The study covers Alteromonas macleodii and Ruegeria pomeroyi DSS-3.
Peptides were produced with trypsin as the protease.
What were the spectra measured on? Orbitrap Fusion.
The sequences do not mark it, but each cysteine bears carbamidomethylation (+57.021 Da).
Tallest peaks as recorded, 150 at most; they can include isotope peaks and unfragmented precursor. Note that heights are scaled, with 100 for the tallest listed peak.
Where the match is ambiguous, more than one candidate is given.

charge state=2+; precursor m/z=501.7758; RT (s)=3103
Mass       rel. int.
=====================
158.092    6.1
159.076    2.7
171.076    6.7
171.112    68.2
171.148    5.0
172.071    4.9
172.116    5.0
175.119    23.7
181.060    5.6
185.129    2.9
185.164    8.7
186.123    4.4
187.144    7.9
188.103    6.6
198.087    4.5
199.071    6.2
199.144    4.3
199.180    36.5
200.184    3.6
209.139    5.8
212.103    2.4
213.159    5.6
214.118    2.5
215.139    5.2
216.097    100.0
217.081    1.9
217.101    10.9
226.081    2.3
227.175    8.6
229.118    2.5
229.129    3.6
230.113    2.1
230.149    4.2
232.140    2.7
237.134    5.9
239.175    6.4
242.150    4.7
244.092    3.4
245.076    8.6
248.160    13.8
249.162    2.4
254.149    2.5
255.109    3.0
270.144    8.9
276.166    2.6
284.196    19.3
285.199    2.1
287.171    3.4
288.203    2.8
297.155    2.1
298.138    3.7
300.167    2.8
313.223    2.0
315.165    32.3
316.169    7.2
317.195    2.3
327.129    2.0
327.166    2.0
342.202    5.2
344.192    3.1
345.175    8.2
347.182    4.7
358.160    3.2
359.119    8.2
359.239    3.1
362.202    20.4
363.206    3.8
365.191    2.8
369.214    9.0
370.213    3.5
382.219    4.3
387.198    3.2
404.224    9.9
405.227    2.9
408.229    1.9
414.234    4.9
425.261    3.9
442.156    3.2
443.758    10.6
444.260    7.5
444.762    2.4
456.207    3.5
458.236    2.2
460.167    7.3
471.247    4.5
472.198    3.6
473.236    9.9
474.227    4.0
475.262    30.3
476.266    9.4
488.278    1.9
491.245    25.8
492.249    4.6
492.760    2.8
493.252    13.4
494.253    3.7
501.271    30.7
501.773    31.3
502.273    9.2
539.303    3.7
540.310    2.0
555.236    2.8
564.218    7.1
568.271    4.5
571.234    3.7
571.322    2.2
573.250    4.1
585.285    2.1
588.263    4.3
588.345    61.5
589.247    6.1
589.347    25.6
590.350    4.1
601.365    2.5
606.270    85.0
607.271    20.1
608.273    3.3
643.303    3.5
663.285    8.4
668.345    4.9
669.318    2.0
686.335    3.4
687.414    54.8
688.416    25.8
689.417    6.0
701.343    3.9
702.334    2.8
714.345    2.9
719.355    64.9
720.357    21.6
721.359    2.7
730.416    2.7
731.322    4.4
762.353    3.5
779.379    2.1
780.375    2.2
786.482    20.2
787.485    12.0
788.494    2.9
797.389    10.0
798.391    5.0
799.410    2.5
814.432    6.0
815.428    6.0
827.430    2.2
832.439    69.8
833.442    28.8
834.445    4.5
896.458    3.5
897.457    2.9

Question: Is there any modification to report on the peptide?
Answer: No, nothing to report.

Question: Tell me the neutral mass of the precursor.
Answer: 1001.537 Da, found by subtracting 1.00728 from the m/z and multiplying the difference by 2.

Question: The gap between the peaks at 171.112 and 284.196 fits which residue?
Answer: With a residue mass of 113.084, leucine or isoleucine (L/I) matches the gap of 113.084.

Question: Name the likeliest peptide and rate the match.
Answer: AVLIDENTK
Confidence in the match: near certain

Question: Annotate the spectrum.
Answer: 171.112: b2, 172.116: b2+i, 230.149: y2-H2O, 248.160: y2, 249.162: y2+i, 284.196: b3, 285.199: b3+i, 342.202: LID internal, 344.192: y3-H2O, 345.175: y3-NH3, 358.160: IDE internal, 359.119: DEN internal, 362.202: y3, 363.206: y3+i, 460.167: DENT internal, 471.247: LIDE internal, 473.236: y4-H2O, 491.245: y4, 492.249: y4+i, 501.773: precursor(2+), 502.273: precursor(2+)+i, 588.263: y5-H2O, 589.247: y5-NH3, 606.270: y5, 607.271: y5+i, 608.273: y5+2i, 701.343: y6-H2O, 702.334: y6-NH3, 719.355: y6, 720.357: y6+i, 721.359: y6+2i, 814.432: y7-H2O, 815.428: y7-H2O+i, 832.439: y7, 833.442: y7+i, 834.445: y7+2i
Probable co-eluting peptide: TNVVIASAAR, 2+, precursor 501.29. Ions: 175.119: y1, 216.097: b2, 315.165: b3, 317.195: y3, 404.224: y4, 414.234: b4, 475.262: y5, 588.345: y6, 687.414: y7, 786.482: y8